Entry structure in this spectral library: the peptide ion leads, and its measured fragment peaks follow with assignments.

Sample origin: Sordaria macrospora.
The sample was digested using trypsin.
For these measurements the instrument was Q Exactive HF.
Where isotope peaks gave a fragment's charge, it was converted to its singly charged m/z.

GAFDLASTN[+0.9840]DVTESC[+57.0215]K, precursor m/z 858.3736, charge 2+
```
(120.081, 44) "immonium F"
(129.066, 6) "b_2"
(136.075, 4)
(147.113, 5) "y_1"
(169.133, 4)
(185.129, 2) "int(LA)"
(197.129, 11)
(201.123, 9) "int(VT)"
(229.119, 8) "int(DL)"
(231.116, 4)
(242.150, 7)
(244.165, 4)
(263.103, 40) "int(FD)"
(276.134, 14) "b_3"
(286.139, 11)
(289.118, 5)
(300.154, 5) "int(DLA)"
(307.143, 16) "y_2"
(334.141, 10) "int(AFD)"
(344.198, 6)
(345.156, 5)
(345.212, 4)
(357.177, 16)
(373.151, 7) "b_4-H2O"
(376.190, 8) "int(FDL)"
(391.161, 46) "b_4"
(394.176, 32) "y_3"
(400.217, 6)
(416.192, 6)
(417.177, 8)
(428.214, 8)
(444.188, 8)
(447.229, 3)
(458.241, 8)
(459.224, 14)
(462.199, 8)
(476.252, 18) "a_5"
(486.235, 6) "b_5-H2O"
(504.247, 16) "b_5"
(523.219, 16) "y_4"
(530.260, 8)
(547.284, 7) "a_6"
(557.270, 4) "b_6-H2O"
(575.282, 9) "b_6"
(606.260, 4) "y_5-H2O"
(624.266, 38) "y_5"
(723.336, 27) "y_6"
(826.898, 9)
(838.365, 30) "y_7"
(935.374, 4) "y_8-H2O"
(952.403, 4)
(953.388, 46) "y_8"
(1036.420, 6) "y_9-H2O"
(1054.436, 43) "y_9"
(1088.431, 5)
(1123.457, 7) "y_10-H2O"
(1140.482, 20)
(1141.468, 100) "y_10"
(1193.493, 11)
(1211.516, 21)
(1212.507, 81) "y_11"
(1229.659, 4)
(1325.586, 23) "y_12"
(1440.641, 9)
```
Probability correct: 98%

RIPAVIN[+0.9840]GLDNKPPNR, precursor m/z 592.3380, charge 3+
```
(129.102, 22)
(136.076, 12)
(175.119, 9) "y_1"
(185.165, 29) "int(VI-CO)"
(199.145, 4)
(199.180, 9)
(203.102, 6)
(209.090, 5)
(213.160, 27) "int(VI)"
(226.118, 9)
(227.175, 5)
(231.098, 11)
(233.131, 7)
(242.137, 7) "y_4²⁺"
(261.157, 8)
(270.191, 6) "b_2"
(285.009, 6)
(293.664, 4)
(323.133, 7)
(326.171, 7)
(326.244, 9)
(355.071, 15)
(386.215, 9) "y_3"
(438.283, 14) "b_4"
(466.241, 6) "y_4-NH3"
(483.267, 100) "y_4"
(509.357, 11) "a_5"
(537.351, 43) "b_5"
(569.297, 4)
(586.321, 36)
(611.365, 6) "y_5"
(617.289, 13)
(622.441, 9) "a_6"
(650.437, 23) "b_6"
(693.368, 5)
(696.355, 10)
(725.405, 20) "y_6"
(746.333, 29)
(765.461, 17) "b_7"
(790.421, 32)
(803.398, 6)
(815.424, 4)
(822.486, 13) "b_8"
(823.477, 6)
(840.433, 19) "y_7"
(859.412, 29)
(884.430, 5)
(907.580, 5)
(923.495, 6)
(928.504, 7)
(935.568, 6) "b_9"
(953.489, 12)
(953.501, 6)
(955.482, 11)
(972.499, 39)
(987.525, 6)
(1010.538, 14) "y_9"
(1041.574, 11)
(1050.597, 18) "b_10"
(1108.548, 4) "y_10-NH3"
(1125.567, 30) "y_10"
(1164.643, 8) "b_11"
(1757.969, 18)
(1776.005, 50)
```
Probability correct: 99%

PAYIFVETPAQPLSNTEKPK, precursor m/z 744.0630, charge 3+
```
(169.097, 23) "b_2"
(183.150, 5) "int(PL-CO)"
(186.124, 9)
(211.144, 3) "int(PL)"
(219.149, 3) "int(FV-CO)"
(229.118, 3) "int(VE)"
(244.166, 10) "y_2"
(247.144, 4) "int(FV)"
(249.161, 4) "int(YI-CO)"
(261.160, 2) "int(IF)"
(270.143, 1) "int(TPA)"
(277.153, 2) "int(YI)"
(297.156, 21) "int(PAQ)"
(332.160, 30) "b_3"
(372.260, 5) "y_3"
(376.185, 3) "int(FVE)"
(398.203, 4) "int(TPAQ)"
(417.250, 10) "a_4"
(424.222, 3) "int(YIF)"
(445.245, 13) "b_4"
(477.235, 3) "int(FVET)"
(479.229, 1)
(527.243, 1)
(545.288, 3)
(562.312, 5) "y_10-H2O²⁺"
(564.318, 3) "a_5"
(572.307, 1)
(592.315, 18) "b_5"
(602.349, 2) "y_5"
(624.295, 2)
(642.308, 4) "int(PLSNTE)"
(647.345, 2)
(663.389, 2) "a_6"
(691.383, 14) "b_6"
(716.394, 4) "y_6"
(753.393, 2)
(770.406, 12) "y_14²⁺"
(803.427, 19) "y_7"
(819.939, 3) "y_15²⁺"
(820.424, 12) "b_7"
(903.453, 8)
(903.461, 5) "b_8-H2O"
(916.507, 7) "y_8"
(921.471, 20) "b_8"
(995.536, 5)
(1013.563, 100) "y_9"
(1018.508, 3)
(1066.542, 1)
(1084.552, 2)
(1089.555, 3) "b_10"
(1124.602, 13) "y_10-NH3"
(1141.599, 3)
(1212.649, 3) "y_11"
(1292.689, 2) "y_12-NH3"
(1309.710, 35) "y_12"
(1311.684, 2)
(1410.738, 3) "b_13-NH3"
(1410.759, 8) "y_13"
(1486.767, 15)
(1488.740, 4)
(1539.796, 1) "y_14"
(1540.780, 2)
(1540.798, 4)
(1785.937, 8) "y_16"
```
Probability correct: 99%